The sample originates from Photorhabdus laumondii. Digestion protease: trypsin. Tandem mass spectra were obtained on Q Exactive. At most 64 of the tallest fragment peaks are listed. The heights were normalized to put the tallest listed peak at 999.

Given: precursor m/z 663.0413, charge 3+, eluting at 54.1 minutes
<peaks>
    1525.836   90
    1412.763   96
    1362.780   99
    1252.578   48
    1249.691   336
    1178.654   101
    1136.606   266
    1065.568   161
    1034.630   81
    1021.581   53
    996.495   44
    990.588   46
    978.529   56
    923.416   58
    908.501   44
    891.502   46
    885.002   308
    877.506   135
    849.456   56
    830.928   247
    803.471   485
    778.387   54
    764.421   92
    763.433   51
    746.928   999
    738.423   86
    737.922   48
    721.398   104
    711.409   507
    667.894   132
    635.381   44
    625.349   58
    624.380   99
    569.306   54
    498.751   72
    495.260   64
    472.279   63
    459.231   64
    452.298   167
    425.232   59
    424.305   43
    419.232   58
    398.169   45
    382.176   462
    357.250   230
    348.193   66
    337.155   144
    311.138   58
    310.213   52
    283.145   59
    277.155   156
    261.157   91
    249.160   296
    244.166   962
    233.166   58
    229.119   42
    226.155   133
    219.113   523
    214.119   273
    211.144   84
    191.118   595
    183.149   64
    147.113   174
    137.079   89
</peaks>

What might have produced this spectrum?
#1 AFYLASSGRPGPVVIDLPK [near certain, 99%]

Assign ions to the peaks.
y1 147.113; internal LP-CO 183.149; a2 191.118; internal LP 211.144; b2 219.113; y2-H2O 226.155; internal ID 229.119; y2 244.166; internal YL-CO 249.160; internal YL 277.155; internal FY-CO 283.145; internal FY 311.138; internal YLA 348.193; y3 357.250; b3 382.176; y4 472.279; b4 495.260; y12^2 624.380; y13^2 667.894; y14^2 711.409; y15-H2O^2 737.922; y15-H2O^2 iso1 738.423; y15^2 746.928; y16^2 803.471; y17^2 885.002; y10 1034.630

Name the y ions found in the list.
y1, y2, y3, y4, y10, y12, y13, y14, y15, y16 and y17.

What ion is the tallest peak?
Peak at m/z 746.928, assigned y15^2: the last 15 residues (ASSGRPGPVVIDLPK), charge 2+.